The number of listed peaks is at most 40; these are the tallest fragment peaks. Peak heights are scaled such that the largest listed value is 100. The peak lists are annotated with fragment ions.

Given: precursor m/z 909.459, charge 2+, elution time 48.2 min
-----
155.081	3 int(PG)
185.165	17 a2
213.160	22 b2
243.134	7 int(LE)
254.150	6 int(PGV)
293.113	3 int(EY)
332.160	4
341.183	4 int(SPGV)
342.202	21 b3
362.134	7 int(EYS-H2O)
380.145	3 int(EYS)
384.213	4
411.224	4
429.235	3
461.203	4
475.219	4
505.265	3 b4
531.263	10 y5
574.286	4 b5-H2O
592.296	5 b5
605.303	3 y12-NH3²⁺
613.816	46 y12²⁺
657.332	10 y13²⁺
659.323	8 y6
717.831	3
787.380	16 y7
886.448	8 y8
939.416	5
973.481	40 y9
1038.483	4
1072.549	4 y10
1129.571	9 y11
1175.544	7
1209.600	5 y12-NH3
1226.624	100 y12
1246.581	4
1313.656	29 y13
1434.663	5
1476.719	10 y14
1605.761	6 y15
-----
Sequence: VLEYSPGVSVQQGNNAR
Reliability: almost certain
Modified residues: none
Elemental formula: C77H124N24O27
Calculated mass: 1816.9068 Da
Explained intensity: 89%
Bonds covered: 11 of 16
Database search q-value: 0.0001
Protein: TonB-dependent receptor (F7D13_10790, A0ABX6EMH0)
Residues: 90-106
Neutral mass: 1816.903 Da
Residues the ladder does not order: V1-L2, G13-R17
Probable second peptide in the scan: GITISTAHVEYETQNR [z=2] - y7 939.42, y8 1038.48, y9 1175.54, y10 1246.58, y12 1434.66

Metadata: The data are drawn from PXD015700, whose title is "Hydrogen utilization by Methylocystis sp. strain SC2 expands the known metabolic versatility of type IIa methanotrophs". This sample is of Methylocystis hydrogenophila origin. The study tests whether the type IIa methanotroph Methylocystis sp. strain SC2 can use hydrogen together with methane to raise biomass and protein yield. Cultures were grown at different CH4/O2 ratios with or without added H2, and their proteomes were compared by label-free proteomics. The sample: strain: SC2; material: cells. enzyme=trypsin. Instrument: Q Exactive.